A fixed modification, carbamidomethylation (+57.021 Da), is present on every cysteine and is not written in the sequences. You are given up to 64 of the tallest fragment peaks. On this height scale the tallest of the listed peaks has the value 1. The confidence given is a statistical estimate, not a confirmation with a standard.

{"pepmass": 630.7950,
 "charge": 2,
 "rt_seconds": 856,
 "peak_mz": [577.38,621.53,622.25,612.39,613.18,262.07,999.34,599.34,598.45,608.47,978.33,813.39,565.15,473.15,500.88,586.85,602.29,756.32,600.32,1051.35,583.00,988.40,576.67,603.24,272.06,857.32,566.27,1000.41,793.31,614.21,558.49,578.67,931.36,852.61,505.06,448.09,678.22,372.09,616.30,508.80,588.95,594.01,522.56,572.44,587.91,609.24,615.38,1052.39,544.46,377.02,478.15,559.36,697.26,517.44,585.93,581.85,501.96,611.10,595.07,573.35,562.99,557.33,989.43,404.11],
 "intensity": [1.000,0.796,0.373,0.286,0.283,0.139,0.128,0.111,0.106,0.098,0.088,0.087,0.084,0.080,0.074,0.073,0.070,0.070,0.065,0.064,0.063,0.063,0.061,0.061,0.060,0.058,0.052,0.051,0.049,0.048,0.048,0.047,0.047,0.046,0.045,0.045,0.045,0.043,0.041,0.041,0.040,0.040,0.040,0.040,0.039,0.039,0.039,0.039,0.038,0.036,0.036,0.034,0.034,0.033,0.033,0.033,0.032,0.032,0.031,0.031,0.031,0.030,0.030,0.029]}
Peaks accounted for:
- y2, 262.07
- y3, 377.02
- y4, 478.15
- y5, 565.15
- prec-18(2+), 621.53
- y7, 793.31
- y9, 978.33
- b10, 999.34
- b10 M+1, 1000.41
Peptide matches:
1. GPQGQDLSTDSR: near certain
Modifications: none
Formula: C49H81N17O22
Calculated monoisotopic mass: 1259.5742 Da
Intensity explained: 24%
Bonds covered: 6 of 11
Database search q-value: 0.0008
Precursor neutral mass: 1259.575 Da
Order not shown by the fragments: G1-Q3, G4-Q5, D6-L7, S11-R12

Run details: Experimental condition: run type: standard; material: synthetic tryptic peptide pool. MS/MS on Orbitrap Fusion ETD, fragmentation by CID. Fragment masses are of low resolution, good to about 0.5 m/z. These are synthetic peptides, not a digest.